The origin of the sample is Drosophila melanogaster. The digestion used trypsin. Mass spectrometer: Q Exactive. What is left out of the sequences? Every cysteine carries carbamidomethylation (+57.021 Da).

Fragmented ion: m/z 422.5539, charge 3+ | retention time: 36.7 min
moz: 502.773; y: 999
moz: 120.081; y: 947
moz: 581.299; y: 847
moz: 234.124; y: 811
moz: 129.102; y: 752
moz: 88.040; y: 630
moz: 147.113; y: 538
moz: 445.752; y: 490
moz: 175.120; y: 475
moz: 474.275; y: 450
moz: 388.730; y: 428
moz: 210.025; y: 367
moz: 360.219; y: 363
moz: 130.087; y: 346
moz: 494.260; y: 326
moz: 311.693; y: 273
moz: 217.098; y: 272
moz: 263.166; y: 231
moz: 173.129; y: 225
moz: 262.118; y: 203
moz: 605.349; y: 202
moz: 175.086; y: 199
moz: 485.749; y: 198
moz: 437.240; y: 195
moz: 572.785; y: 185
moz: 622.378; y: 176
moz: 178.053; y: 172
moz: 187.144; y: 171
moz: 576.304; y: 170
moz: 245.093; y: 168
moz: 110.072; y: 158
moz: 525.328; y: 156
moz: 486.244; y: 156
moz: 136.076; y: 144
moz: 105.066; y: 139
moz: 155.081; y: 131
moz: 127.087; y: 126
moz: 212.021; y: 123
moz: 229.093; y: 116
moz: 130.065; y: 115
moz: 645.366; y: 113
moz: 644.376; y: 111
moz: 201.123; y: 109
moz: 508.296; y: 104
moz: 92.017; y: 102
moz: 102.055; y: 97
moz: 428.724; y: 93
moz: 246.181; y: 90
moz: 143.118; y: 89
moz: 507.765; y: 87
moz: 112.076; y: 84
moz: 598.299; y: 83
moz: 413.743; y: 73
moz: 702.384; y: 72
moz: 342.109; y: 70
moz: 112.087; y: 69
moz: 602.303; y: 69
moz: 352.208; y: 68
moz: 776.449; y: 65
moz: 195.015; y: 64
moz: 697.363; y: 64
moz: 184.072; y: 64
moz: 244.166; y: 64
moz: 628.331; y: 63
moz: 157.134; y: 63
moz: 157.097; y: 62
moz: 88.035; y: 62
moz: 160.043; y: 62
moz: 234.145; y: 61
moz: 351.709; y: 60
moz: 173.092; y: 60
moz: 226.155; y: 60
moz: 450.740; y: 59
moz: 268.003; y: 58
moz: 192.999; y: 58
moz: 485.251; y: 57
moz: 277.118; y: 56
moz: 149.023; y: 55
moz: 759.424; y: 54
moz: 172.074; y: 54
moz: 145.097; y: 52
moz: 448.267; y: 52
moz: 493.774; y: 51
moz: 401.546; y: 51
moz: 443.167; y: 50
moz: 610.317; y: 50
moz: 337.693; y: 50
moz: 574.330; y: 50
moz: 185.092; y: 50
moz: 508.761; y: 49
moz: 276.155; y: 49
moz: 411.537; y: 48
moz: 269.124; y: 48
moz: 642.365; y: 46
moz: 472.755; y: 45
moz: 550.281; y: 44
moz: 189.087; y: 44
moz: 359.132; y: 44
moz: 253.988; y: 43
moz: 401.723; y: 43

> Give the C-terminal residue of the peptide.
Arginine, R.

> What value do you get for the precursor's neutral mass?
The m/z less the proton mass (1.00728), all multiplied by 3, is 1264.640 Da.

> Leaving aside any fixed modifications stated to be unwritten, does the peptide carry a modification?
None to report.

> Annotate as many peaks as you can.
112.087 [imm(R-NH3)], 120.081 [imm(F)], 127.087 [internal GP-CO], 155.081 [internal GP], 175.120 [y1], 229.093 [internal NN], 234.124 [a2], 245.093 [b2-NH3], 262.118 [b2], 263.166 [y4++], 269.124 [internal NGP], 311.693 [y5++], 351.709 [y6-NH3++], 359.132 [b3-NH3], 360.219 [y6++], 388.730 [y7++], 437.240 [y8-NH3++], 445.752 [y8++], 448.267 [internal PPPR], 494.260 [y9-NH3++], 502.773 [y9++], 508.296 [y4-NH3], 525.328 [y4], 576.304 [y10++], 605.349 [y5-NH3], 622.378 [y5], 759.424 [y7-NH3], 776.449 [y7]

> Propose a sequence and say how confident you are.
  NFNNGPPPPRR (99%)

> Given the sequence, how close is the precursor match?
The deviation from the calculated m/z of 422.5548 is -2.1 ppm.